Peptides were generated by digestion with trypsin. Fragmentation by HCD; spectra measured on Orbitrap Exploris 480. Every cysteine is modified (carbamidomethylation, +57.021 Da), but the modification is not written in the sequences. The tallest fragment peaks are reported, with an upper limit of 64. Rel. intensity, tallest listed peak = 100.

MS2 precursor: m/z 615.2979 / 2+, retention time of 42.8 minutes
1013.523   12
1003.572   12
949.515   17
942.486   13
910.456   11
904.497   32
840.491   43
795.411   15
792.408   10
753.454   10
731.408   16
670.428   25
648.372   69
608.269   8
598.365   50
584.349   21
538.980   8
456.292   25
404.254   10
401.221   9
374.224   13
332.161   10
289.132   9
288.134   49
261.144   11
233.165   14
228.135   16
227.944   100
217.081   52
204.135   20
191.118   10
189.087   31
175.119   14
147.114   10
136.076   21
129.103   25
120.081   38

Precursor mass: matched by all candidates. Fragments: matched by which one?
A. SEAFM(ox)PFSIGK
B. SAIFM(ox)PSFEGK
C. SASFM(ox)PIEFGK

A, that is, SEAFM(ox)PFSIGK. Matched b and y ions: 8 for A, 2 for B and 2 for C.

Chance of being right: 0.99
Fragment assignments: 147.114 y1, 204.135 y2, 404.254 y4, 648.372 y6, 795.411 y7, 942.486 y8, 1013.523 y9, 217.081 b2, 129.103 y1-18, 731.408 y7-64, 949.515 y9-64, 189.087 a2, 332.161 int. PFS, 120.081 immonium F